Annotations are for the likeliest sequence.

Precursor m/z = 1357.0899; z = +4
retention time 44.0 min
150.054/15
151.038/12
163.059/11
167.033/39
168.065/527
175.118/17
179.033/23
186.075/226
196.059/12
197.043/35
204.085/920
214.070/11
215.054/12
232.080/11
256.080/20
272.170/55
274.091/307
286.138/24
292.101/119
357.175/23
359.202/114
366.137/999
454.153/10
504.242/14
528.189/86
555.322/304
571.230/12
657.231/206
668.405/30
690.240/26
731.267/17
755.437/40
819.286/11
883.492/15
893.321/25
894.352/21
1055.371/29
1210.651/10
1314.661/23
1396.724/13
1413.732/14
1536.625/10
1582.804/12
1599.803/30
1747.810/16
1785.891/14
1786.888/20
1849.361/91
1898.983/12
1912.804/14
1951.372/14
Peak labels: y1+ 175.12; y2+ 272.17; y3+ 359.20; y5+ 555.32; y6+ 668.41; y7+ 755.44; y8+ 883.49; y11+ 1210.65; y12+ 1396.72; y13+ 1582.80; b3+ 286.14; b4+ 357.18; b5+ 504.24; b17+ 1912.80; ox HexNAc-2H2O 168.07; ox HexNAc-H2O 186.08; ox HexNAc 204.09; ox HexHexNAc 366.14; ox Hex2HexNAc 528.19; Y0++ 1747.81; Y1++ 1849.36; internal-PETQD 571.23
Suggested sequence: DAVAFTC[+57.0215]EPETQDATYLWWVNNQSLPVSPR, glycosylated (about 1931 Da of glycan, composition uncertain), 0.90

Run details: Proteolytic enzyme: trypsin. Fragmentation used: HCD.